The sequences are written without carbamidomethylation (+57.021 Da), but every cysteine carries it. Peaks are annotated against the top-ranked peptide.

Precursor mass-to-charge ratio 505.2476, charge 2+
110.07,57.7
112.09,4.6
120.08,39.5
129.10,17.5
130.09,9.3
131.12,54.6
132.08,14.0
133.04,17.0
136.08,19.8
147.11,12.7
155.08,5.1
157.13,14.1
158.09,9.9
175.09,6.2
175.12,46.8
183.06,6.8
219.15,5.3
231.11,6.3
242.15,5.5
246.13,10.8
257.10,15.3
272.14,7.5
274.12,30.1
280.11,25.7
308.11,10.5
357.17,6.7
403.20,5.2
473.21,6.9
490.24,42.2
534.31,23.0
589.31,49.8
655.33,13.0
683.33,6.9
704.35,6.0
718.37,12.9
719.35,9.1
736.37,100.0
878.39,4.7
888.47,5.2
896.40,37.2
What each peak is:
175.12,y1
403.20,y3
490.24,y4
589.31,y5
736.37,y6
896.40,y7
274.12,b2
158.09,y1-NH3
272.14,y2-NH3
473.21,y4-NH3
718.37,y6-H2O
719.35,y6-NH3
878.39,y7-H2O
246.13,a2
280.11,CF-CO internal
308.11,CF internal
112.09,imm. R-NH3
120.08,imm. F
133.04,imm. C(cam)
Proposed peptide: ICFVSNNR [99%]
Modified residues: only the fixed ones
Molecular formula: C42H68N14O13S
Theoretical neutral mass: 1008.4811 Da

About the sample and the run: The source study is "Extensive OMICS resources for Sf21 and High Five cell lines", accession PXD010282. Species in the dataset: Spodoptera frugiperda and Trichoplusia ni. Conditions of this sample: strain: Sf21; material: cells; extract: tryptic peptides, high pH reversed-phase prefractionated; method: MaxQuant Andromeda peak list, HCD FTMS. Enzyme: trypsin. The software merged each recognised isotope cluster into one peak at charge 1.